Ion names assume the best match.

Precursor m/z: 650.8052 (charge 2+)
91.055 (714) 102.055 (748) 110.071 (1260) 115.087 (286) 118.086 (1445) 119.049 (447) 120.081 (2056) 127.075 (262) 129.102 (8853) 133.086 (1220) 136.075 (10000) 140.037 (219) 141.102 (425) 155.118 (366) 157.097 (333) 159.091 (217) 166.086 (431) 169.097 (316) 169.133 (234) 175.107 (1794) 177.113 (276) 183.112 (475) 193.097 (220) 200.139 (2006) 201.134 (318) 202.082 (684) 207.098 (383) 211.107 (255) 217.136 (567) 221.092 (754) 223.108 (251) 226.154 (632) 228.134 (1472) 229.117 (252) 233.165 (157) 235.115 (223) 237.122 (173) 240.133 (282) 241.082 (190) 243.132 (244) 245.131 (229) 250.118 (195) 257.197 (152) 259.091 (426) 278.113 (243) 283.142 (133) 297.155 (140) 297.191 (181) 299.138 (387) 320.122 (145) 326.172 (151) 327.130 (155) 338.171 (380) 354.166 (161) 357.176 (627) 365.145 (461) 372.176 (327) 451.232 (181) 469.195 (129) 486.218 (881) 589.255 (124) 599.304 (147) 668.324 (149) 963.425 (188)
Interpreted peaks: 136.075 = imm(Y), 200.139 = a2, 175.107 = y2, 228.134 = b2, 118.086 = y1, 486.218 = b4, 221.092 = YG internal, 102.055 = imm(E), 202.082 = SN internal, 357.176 = b3, 365.145 = SNY internal, 259.091 = EE internal, 338.171 = y3, 157.097 = y2-H2O, 372.176 = LEE internal, 211.107 = b2-NH3, 243.132 = LE internal, 278.113 = NY internal, 193.097 = YG-CO internal, 250.118 = NY-CO internal, 241.082 = EE-H2O internal, 354.166 = LEE-H2O internal, 668.324 = b6-H2O, 599.304 = b5, 469.195 = b4-NH3
Possible sequences:
#1 NLEEISNYYGV (prob. 99%)
Modifications: none
Matched intensity: 51%
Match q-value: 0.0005
From protein: Guanine nucleotide-binding protein-like 3-like protein (GNL3L, Q9NVN8)
Taxon: Homo sapiens

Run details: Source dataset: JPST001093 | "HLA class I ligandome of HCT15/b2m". The sample under study is from Homo sapiens. No protease digestion was performed before the peptides were measured. The instrument in this experiment was Q Exactive.